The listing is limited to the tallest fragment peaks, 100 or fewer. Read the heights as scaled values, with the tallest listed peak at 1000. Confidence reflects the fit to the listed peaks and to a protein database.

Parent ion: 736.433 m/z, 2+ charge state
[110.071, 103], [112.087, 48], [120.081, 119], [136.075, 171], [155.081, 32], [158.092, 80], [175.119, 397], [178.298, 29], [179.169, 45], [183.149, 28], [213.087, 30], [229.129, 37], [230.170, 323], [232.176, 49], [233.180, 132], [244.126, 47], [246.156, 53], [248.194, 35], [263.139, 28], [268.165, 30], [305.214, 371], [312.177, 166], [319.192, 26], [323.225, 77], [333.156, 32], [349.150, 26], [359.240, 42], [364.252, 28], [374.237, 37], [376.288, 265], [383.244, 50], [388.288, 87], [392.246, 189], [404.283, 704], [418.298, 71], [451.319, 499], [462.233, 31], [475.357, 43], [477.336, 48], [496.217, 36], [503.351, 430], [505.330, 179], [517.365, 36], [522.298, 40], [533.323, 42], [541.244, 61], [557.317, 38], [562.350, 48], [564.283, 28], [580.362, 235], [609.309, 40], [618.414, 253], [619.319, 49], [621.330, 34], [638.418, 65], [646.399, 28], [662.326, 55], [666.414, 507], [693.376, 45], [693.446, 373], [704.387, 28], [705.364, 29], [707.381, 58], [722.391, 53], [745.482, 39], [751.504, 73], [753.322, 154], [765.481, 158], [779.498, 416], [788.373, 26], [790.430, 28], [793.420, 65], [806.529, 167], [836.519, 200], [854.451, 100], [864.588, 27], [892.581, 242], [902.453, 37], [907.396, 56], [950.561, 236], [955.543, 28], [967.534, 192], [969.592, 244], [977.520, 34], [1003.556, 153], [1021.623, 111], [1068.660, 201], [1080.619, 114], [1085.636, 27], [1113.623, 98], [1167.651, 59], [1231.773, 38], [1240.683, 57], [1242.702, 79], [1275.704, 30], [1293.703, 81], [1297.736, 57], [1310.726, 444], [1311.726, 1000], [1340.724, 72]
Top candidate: [+304.2071]-SIIFANYIAR
Estimated confidence: 99%
Other possibilities: none in contention
Chemical formula: C63[13C]7H111N15[15N]2O17 | Explained intensity: 28% | Bonds covered: 9 of 9 | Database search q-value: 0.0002 | Neutral mass: 1470.851 Da | Order not shown by the fragments: none
Matched peaks:
- 175.119: y1 +R
- 246.156: y2 +A
- 359.240: y3 +I
- 522.298: y4 +Y
- 707.381: y6 +AN
- 854.451: y7 +F
- 967.534: y8 +I
- 1080.619: y9 +I
- 392.246: b1 +[+304.2071]-S
- 505.330: b2 +I
- 618.414: b3 +I
- 765.481: b4 +F
- 836.519: b5 +A
- 950.561: b6 +N
- 1113.623: b7 +Y
- 1297.736: b9 +IA
- 158.092: y1-NH3
- 229.129: y2-NH3
- 619.319: y5-NH3
- 364.252: a1
- 477.336: a2
- 1085.636: a7
- 333.156: FAN internal
- 349.150: ANY internal
- 462.233: ANYI internal
- 496.217: FANY internal
- 112.087: imm. R-NH3
- 120.081: imm. F
- 136.075: imm. Y
- 305.214: cleaved tag

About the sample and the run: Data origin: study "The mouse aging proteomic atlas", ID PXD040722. The biological material was derived from Mus musculus. Recorded for this sample: strain: C57BL/6J; genotype: wild type; mixed in run: ages 6, 15, 24 and 30 months. Cleaved with trypsin. Which instrument? Orbitrap Fusion Lumos.